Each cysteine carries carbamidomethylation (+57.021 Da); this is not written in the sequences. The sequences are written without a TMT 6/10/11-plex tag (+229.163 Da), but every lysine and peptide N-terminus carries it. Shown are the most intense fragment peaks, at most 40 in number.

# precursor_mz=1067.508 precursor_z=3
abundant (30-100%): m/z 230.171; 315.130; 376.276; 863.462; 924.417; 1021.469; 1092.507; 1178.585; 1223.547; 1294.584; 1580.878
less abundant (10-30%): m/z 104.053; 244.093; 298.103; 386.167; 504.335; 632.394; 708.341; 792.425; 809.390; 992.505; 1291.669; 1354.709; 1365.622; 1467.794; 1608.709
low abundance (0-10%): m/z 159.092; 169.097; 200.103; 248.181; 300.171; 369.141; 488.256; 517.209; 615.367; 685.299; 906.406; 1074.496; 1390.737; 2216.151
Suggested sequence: EEGYTDPAMAAQDAMVLWEACQQK (confidence 99%)
Monoisotopic mass: 3199.5030 Da; Bonds covered: 19 of 23; From protein: Annexin A10 (ANXA10, Q9UJ72); Observed mass: 3199.502 Da
Assigned peaks:
  376.28 y1
  504.34 y2
  632.39 y3
  792.43 y4
  863.46 y5
  992.51 y6
  1178.59 y7
  1291.67 y8
  1390.74 y9
  488.26 b2
  708.34 b4
  809.39 b5
  924.42 b6
  1021.47 b7
  1092.51 b8
  1223.55 b9
  1294.58 b10
  1365.62 b11
  1608.71 b13
  615.37 y3-17
  906.41 b6-18
  1074.50 b8-18
  169.10 internal PA
  200.10 internal AQ
  244.09 internal QD
  300.17 internal LW
  315.13 internal AQD
  386.17 internal AAQD
  104.05 imm(M)
  159.09 imm(W)
  230.17 intact tag

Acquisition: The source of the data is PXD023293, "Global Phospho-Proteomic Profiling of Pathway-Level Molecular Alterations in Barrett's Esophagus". Species sampled: Homo sapiens. Recorded for this sample: material: esophageal biopsy; multiplexed: Barrett's esophagus, paired adjacent normal and non-Barrett's control biopsies. Cleaved with trypsin. The instrument in this experiment was Q Exactive HF-X. Note that fragments of known charge are reported as if singly charged.